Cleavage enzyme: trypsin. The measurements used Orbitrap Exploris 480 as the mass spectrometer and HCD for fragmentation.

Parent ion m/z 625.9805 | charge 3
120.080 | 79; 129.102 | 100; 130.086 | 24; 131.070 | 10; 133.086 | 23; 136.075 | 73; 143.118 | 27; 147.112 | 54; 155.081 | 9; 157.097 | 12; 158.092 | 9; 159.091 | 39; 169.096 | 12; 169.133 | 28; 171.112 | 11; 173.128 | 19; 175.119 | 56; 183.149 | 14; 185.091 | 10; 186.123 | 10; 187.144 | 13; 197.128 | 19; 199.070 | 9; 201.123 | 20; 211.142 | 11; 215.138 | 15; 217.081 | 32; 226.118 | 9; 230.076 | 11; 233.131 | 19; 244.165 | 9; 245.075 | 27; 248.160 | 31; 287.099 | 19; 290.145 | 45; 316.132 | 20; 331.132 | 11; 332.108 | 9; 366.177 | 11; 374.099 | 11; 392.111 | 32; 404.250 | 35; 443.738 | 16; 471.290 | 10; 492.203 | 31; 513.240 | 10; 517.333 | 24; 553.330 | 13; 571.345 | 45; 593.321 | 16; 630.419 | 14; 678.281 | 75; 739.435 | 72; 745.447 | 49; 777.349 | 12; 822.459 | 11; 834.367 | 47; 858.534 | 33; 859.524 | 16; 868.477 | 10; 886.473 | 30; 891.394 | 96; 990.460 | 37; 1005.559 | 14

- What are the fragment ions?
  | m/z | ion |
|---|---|
| 175.119 | y1 |
| 290.145 | y2 |
| 492.203 | y4 |
| 678.281 | y5 |
| 777.349 | y6 |
| 834.367 | y7 |
| 891.394 | y8 |
| 990.460 | y9 |
| 571.345 | b5 |
| 739.435 | b7 |
| 886.473 | b8 |
| 443.738 | b8^2+ |
| 158.092 | y1-NH3 |
| 331.132 | y5-NH3^2+ |
| 553.330 | b5-H2O |
| 316.132 | internal PAM[Oxidation] |
| 159.091 | imm(W) |

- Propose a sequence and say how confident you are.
  KLESLPAM[Oxidation]VGGVWSDDR (0.99)

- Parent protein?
  Importin subunit alpha-2 (IMPA2, F4JL11), residues 75 to 91 (shared; other genes: 2).